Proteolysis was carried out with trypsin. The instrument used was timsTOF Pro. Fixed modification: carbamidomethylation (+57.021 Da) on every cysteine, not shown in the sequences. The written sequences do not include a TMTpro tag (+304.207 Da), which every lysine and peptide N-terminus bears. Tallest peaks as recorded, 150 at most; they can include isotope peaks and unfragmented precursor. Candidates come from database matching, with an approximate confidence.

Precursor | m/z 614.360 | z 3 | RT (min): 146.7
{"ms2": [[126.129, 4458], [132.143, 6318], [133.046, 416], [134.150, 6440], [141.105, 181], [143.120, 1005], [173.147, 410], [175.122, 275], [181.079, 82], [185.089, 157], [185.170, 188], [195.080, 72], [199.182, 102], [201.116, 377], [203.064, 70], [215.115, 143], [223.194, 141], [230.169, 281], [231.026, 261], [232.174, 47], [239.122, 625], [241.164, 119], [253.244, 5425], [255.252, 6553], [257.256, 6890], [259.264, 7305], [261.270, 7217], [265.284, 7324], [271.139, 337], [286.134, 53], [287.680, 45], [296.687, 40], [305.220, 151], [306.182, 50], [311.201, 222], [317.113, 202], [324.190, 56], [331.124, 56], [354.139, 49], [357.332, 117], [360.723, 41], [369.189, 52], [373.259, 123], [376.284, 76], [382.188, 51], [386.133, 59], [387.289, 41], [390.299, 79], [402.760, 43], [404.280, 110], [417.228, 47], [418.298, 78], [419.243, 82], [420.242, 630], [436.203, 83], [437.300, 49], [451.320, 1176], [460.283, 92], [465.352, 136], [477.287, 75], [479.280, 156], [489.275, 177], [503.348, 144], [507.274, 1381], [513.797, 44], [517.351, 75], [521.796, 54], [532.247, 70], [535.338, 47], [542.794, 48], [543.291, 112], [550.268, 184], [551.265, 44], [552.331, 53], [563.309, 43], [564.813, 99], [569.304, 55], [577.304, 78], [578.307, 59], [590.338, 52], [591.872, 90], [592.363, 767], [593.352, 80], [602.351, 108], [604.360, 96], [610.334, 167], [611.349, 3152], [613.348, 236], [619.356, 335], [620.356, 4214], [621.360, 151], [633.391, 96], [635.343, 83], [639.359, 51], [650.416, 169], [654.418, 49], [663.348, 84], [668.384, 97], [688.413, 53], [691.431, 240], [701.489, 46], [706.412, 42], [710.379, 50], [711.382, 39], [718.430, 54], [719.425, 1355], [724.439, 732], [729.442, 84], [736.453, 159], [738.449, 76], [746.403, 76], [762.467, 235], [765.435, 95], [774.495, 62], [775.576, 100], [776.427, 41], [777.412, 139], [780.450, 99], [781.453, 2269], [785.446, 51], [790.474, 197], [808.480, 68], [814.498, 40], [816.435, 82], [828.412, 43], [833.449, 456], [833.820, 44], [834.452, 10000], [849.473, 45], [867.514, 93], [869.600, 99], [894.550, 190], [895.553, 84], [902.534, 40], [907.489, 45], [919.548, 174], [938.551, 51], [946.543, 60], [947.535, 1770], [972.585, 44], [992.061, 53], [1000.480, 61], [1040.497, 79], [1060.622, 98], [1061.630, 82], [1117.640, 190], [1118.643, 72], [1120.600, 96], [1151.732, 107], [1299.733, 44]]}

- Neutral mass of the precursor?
  Result 1840.058 Da; calc: (m/z − 1.00728) × 3.

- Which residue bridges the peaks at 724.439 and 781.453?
  Spacing 57.014 -> glycine (G), residue mass 57.021.

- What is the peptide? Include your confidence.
  - DSLVDIIGICK	99%

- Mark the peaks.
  {"126.129": "reporter ion", "132.143": "reporter ion", "134.150": "reporter ion", "306.182": "y2²⁺", "420.242": "b1", "451.320": "y1", "479.280": "a2", "507.274": "b2", "592.363": "a3", "602.351": "b3-H2O", "611.349": "y2", "620.356": "b3", "621.360": "b3 iso1", "691.431": "a4", "719.425": "b4", "724.439": "y3", "781.453": "y4", "816.435": "b5-H2O", "834.452": "b5", "947.535": "b6", "1060.622": "b7", "1061.630": "b7 iso1", "1117.640": "b8", "1118.643": "b8 iso1"}